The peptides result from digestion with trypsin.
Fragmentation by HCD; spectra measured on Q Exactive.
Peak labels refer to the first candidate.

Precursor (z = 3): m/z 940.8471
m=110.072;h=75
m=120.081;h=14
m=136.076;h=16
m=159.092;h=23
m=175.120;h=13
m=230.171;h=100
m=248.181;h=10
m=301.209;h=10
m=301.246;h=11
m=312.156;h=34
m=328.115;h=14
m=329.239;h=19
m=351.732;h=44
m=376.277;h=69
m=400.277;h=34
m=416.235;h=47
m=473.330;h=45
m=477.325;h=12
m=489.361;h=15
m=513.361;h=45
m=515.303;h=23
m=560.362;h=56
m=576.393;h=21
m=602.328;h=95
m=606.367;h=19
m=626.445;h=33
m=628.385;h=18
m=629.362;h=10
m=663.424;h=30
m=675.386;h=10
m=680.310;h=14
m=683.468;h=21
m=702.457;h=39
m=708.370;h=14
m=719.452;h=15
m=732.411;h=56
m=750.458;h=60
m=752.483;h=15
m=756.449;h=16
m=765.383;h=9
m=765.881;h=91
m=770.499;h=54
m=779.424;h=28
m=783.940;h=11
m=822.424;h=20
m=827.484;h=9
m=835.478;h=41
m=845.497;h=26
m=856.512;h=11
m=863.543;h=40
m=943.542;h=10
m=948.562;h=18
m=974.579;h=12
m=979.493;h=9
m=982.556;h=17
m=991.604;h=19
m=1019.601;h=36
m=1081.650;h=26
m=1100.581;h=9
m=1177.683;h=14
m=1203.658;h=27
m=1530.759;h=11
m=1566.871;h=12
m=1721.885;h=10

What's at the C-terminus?
It is lysine (K).

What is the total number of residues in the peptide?
Its length is 19 residues.

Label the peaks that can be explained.
y1 +K[+229.1629] = 376.277 | y2 +L = 489.361 | y3 +S = 576.393 | y4 +S = 663.424 | y5 +S = 750.458 | y6 +L = 863.543 | y7 +Q = 991.604 | y8 +W = 1177.683 | b2 +[+229.1629]-K[+229.1629]D = 702.457 | b2++ = 351.732 | b7 = 1203.658 | b7++ = 602.328 | b9++ +PD = 708.370 | b10 +D = 1530.759 | b10++ = 765.881 | b11++ +I = 822.424 | b13++ +WQ = 979.493 | y7-NH3 = 974.579 | int. DPD = 328.115 | immonium W = 159.092 | cleaved tag = 230.171

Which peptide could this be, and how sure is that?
{"[+229.1629]-K[+229.1629]DPTGMDPDDIWQLSSSLK[+229.1629]": "very strong, 99%"}

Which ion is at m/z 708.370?
Peak m/z 708.370 -> b9++: the first 9 residues (KDPTGMDPD), charge 2+.

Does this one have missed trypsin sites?
Missed cleavage count: 1; located after K1.